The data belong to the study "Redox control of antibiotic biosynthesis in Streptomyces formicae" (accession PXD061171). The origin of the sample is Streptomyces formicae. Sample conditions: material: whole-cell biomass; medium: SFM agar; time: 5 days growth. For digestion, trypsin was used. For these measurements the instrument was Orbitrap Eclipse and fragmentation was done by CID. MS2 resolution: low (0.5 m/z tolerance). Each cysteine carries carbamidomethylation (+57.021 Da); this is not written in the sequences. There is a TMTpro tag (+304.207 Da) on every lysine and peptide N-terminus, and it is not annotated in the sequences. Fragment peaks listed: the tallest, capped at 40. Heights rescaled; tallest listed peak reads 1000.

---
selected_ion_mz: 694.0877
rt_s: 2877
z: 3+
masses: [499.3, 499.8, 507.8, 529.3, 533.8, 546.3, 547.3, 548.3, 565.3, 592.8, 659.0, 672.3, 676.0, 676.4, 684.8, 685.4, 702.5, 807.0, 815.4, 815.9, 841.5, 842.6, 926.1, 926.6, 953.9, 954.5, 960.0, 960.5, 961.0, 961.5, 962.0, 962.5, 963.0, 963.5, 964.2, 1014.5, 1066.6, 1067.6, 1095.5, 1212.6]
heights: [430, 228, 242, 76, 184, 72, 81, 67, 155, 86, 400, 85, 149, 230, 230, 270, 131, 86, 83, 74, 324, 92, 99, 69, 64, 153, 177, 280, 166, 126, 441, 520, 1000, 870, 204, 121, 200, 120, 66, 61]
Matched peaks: 507.8: b4^2 | 533.8: y7^2 | 547.3: y2-H2O or b5-H2O^2 | 565.3: y2 | 685.4: y3-NH3 | 702.5: y3 | 815.9: b10^2 | 1014.5: b4 | 1066.6: y7 | 1067.6: y7 M+1
Matches:
  YGGKPGPLHNK | 99%
PTMs: only the fixed ones
Theoretical neutral mass: 2079.2411 Da
Precursor mass error: +0.1 ppm
Explained intensity: 19%
Bonds covered: 4 of 10
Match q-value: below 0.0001
Protein: Putative secreted protease (KY5_3060c, A0A291Q939)
Observed mass: 2079.241 Da
Residues whose order the peaks leave open: Y1-K4, P5-L8